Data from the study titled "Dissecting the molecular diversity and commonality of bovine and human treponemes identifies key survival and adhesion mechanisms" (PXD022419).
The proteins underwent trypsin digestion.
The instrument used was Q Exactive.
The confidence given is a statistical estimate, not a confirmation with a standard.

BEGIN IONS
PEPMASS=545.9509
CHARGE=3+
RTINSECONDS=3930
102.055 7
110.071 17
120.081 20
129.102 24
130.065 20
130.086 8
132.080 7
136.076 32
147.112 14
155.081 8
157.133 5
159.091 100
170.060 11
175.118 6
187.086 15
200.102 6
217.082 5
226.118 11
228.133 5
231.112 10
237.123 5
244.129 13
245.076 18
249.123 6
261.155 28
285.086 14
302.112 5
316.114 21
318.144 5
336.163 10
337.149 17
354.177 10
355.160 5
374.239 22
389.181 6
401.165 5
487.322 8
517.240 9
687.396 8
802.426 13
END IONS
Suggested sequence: QAATYIWDEAILNK (99%)
Calculated monoisotopic mass: 1634.8304 Da; Error: +0.3 ppm; Intensity explained: 64%; Backbone bonds with an ion: 7 of 13; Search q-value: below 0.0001; Residues whose order the peaks leave open: Q1-A2, A3-W7, E9-A10
Peak identities:
- Imm-W, 159.091
- Imm-Y, 136.076
- y2, 261.155
- y1-H2O, 129.102
- y3, 374.239
- internal-DEA, 316.114
- internal-DE, 245.076
- y1, 147.112
- y2-NH3, 244.129
- y7, 802.426
- b4-H2O, 354.177
- b5-H2O, 517.240
- y6, 687.396
- y1-NH3, 130.086
- y4, 487.322
- Imm-E, 102.055
- b2, 200.102
- internal-LN, 228.133
- b4-NH3, 355.160
- internal-WD, 302.112
- internal-DE-CO, 217.082